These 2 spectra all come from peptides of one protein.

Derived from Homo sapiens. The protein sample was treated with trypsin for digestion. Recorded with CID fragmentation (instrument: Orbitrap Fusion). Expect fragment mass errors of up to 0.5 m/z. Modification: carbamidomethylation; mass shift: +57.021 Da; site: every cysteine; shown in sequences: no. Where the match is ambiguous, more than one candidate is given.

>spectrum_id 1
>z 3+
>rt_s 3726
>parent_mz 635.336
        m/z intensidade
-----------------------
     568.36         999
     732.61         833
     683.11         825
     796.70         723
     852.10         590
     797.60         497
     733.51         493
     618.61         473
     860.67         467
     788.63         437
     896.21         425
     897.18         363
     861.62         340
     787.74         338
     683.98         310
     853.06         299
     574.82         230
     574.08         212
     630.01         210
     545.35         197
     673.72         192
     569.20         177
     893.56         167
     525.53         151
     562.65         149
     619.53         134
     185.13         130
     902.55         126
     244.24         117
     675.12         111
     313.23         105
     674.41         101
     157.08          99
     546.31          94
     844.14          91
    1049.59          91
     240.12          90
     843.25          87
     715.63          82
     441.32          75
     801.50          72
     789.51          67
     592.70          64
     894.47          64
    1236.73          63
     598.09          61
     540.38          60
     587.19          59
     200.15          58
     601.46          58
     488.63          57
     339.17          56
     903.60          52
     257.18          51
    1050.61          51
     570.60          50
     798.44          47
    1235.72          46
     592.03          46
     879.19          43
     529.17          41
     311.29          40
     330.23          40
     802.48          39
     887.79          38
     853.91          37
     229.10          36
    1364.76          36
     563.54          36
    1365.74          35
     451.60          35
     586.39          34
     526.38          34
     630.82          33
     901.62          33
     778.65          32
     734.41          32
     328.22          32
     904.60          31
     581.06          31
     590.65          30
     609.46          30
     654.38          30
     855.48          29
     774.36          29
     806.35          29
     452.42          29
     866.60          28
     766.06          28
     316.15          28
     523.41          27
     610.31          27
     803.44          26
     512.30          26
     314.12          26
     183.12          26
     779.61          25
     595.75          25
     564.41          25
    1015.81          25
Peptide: LAQQVEGEFTQKPGFPK, probability 0.99
Peak assignments:
m/z 157.08: a2 or b3^2
m/z 185.13: b2
m/z 244.24: y2
m/z 313.23: b3
m/z 441.32: b4
m/z 525.53: y9^2
m/z 540.38: b5
m/z 545.35: y5
m/z 546.31: y5 isotope
m/z 574.08: y15^3
m/z 618.61: y11^2
m/z 683.11: y12^2
m/z 732.61: y13^2
m/z 796.70: y14^2
m/z 801.50: y7
m/z 802.48: y7 isotope
m/z 855.48: b8
m/z 860.67: y15^2
m/z 896.21: y16^2
m/z 902.55: y8
m/z 903.60: y8 isotope
m/z 1049.59: y9
m/z 1050.61: y9 isotope
m/z 1235.72: y11
m/z 1364.76: y12
m/z 1365.74: y12 isotope

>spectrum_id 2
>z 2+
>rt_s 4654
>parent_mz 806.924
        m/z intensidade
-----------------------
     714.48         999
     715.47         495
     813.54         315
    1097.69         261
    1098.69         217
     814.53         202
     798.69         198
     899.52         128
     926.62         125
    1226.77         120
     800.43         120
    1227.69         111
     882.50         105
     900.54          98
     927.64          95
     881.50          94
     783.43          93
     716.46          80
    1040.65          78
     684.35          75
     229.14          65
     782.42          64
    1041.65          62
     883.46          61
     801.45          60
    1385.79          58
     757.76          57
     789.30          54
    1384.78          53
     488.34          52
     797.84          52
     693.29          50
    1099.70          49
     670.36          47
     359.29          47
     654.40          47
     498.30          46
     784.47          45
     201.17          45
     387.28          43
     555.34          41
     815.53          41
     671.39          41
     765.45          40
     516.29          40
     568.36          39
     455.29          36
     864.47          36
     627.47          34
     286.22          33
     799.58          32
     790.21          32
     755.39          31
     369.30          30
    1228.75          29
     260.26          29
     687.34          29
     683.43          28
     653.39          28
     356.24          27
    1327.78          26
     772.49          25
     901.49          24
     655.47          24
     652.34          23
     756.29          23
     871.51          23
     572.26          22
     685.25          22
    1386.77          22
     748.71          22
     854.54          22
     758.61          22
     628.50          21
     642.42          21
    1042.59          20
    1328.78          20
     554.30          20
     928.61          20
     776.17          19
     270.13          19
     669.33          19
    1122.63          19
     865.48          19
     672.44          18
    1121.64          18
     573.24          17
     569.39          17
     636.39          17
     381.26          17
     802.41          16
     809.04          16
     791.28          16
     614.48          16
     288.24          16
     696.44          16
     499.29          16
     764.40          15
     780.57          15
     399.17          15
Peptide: VEGTEGNLVPEEVIK, probability 0.99
Peak assignments:
m/z 201.17: a2
m/z 229.14: b2
m/z 260.26: y2
m/z 286.22: b3
m/z 369.30: b4-H2O
m/z 387.28: b4
m/z 498.30: b5-H2O
m/z 499.29: b5-H2O isotope
m/z 516.29: b5
m/z 555.34: b6-H2O
m/z 669.33: b7-H2O
m/z 670.36: b7-NH3
m/z 687.34: b7
m/z 714.48: y6
m/z 715.47: y6 isotope
m/z 772.49: a8
m/z 782.42: b8-H2O
m/z 783.43: b8-NH3
m/z 784.47: b8-NH3 isotope
m/z 800.43: b8
m/z 801.45: b8 isotope
m/z 813.54: y7
m/z 814.53: y7 isotope
m/z 871.51: a9
m/z 881.50: b9-H2O
m/z 882.50: b9-NH3
m/z 883.46: b9-NH3 isotope
m/z 899.52: b9
m/z 926.62: y8
m/z 927.64: y8 isotope
m/z 1040.65: y9
m/z 1041.65: y9 isotope
m/z 1097.69: y10
m/z 1098.69: y10 isotope
m/z 1226.77: y11
m/z 1227.69: y11 isotope
m/z 1327.78: y12
m/z 1328.78: y12 isotope
m/z 1384.78: y13

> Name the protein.
Bromodomain adjacent to zinc finger domain protein 2A (BAZ2A, Q9UIF9).